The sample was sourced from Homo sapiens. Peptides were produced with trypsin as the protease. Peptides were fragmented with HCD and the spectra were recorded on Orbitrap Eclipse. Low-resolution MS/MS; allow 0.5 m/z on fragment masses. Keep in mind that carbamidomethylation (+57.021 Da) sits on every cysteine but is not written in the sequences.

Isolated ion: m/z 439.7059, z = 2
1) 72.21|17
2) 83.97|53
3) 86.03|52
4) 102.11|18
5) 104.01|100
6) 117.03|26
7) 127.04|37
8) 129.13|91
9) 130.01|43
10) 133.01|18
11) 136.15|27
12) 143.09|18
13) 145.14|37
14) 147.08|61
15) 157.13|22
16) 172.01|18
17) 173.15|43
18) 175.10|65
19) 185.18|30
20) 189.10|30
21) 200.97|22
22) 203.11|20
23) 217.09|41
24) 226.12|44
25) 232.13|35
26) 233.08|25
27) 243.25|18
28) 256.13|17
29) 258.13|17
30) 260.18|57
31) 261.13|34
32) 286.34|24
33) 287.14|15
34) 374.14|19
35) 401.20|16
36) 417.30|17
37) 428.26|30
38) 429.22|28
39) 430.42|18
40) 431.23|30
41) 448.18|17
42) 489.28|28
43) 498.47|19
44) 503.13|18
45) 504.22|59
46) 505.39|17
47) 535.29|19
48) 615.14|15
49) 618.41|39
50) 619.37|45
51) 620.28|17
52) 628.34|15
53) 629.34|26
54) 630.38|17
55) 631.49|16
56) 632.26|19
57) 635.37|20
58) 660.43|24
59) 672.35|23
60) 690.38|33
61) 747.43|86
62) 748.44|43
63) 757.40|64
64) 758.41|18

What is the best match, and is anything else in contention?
{"ACDTGLNK": "85%"}

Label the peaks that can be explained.
- y(1), 147.08
- y(3), 374.14
- y(4), 431.23
- b(2), 232.13
- b(4), 448.18
- y(1)-18, 129.13
- y(6)-18, 629.34
- L/I immonium, 86.03

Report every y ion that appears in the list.
y1, y3 and y4.

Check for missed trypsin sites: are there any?
The peptide contains none.